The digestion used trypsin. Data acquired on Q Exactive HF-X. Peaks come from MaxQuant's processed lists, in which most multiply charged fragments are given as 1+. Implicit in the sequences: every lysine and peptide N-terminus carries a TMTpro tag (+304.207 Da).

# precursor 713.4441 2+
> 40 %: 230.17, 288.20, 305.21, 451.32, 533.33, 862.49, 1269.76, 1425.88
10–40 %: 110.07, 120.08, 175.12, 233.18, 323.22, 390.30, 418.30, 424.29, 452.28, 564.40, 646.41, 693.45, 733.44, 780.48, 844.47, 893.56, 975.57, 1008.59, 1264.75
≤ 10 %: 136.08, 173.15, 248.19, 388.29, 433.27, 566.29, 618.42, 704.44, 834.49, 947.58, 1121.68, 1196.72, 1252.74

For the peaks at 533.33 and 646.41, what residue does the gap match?
For a gap of 113.08, the match is leucine or isoleucine (L/I), with residue mass 113.08.

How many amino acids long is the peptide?
It contains 7 residues.

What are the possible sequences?
LDISEIK - very high, 99%

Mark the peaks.
305.21  whole tag
390.30  a1+
418.30  b1+
451.32  y1+
533.33  b2+
564.40  y2+
618.42  a3+
646.41  b3+
693.45  y3+
704.44  prec-H2O++
733.44  b4+
780.48  y4+
834.49  a5+
844.47  b5-H2O+
862.49  b5+
893.56  y5+
947.58  a6+
975.57  b6+
1008.59  y6+
1425.88  prec+

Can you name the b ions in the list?
b1, b2, b3, b4, b5 and b6.

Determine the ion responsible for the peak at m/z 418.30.
The peak at m/z 418.30 belongs to b1+, i.e. the first residue (L), charge 1+.

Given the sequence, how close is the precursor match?
Taking 713.4441 as the calculated m/z, the error equals 0.0 ppm.